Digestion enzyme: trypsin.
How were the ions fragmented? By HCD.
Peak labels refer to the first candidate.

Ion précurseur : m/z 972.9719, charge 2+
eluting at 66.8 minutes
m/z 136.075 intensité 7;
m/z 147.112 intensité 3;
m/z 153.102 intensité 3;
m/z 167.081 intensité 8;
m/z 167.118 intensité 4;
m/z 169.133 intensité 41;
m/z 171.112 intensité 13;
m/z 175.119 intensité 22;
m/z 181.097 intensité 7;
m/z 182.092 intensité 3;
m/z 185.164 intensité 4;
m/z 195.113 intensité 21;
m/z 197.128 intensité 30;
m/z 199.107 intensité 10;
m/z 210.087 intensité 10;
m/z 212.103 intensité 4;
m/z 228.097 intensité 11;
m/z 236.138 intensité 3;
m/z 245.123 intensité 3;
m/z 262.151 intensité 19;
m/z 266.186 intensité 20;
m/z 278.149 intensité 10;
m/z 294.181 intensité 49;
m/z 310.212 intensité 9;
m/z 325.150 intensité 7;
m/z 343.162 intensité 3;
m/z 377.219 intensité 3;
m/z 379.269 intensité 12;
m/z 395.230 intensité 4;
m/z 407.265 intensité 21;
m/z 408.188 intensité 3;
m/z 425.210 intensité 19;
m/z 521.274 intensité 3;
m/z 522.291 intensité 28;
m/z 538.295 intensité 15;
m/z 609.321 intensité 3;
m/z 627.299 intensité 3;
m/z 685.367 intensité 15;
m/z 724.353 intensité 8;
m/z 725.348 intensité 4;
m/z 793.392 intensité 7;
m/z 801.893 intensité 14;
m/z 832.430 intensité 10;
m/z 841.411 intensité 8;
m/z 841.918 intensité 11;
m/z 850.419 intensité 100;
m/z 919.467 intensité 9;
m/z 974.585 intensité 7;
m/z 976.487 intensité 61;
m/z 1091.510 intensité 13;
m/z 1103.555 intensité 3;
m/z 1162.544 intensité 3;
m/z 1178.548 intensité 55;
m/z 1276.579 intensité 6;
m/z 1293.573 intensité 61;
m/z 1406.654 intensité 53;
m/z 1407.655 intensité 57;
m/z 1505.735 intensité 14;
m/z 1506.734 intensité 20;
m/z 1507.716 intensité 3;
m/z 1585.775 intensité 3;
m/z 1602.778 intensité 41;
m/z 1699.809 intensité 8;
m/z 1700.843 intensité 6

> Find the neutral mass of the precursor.
Neutral mass = 2 × (m/z − 1.00728) = 1943.929 Da.

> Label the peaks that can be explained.
y1 +R 175.119, y2 +S 262.151, y3 +Y 425.210, y4 +L 538.295, y5 +F 685.367, y6 +F 832.430, y7 +S 919.467, y8 +G 976.487, y9 +D 1091.510, y10 +S 1178.548, y11 +D 1293.573, y12 +L 1406.654, y13 +V 1505.735, y14 +P 1602.778, y14 2+ 801.893, y15 2+ +P 850.419, b3 +[Carbamyl]-TTP 343.162, b13 1407.655, y2-NH3 245.123, y3-NH3 408.188, y15-H2O 2+ 841.411, b2-H2O 228.097, b3-H2O 325.150, b5-H2O 521.274, internal PP-CO 167.118, internal PV-CO 169.133, internal TP-CO 171.112, internal TP-H2O 181.097, internal PP 195.113, internal PV 197.128, internal TP 199.107, internal PPV 294.181, internal PVL 310.212, internal TPPV 395.230, internal PPVL 407.265, internal PPVLD 522.291, internal PPVLDS 609.321, internal PVLDSD 627.299, imm(Y) 136.075, y15-H2O 2+ 13C 841.918, y13 13C 1506.734

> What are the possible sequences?
[Carbamyl]-TTPPVLDSDGSFFLYSR
Match probability: 99%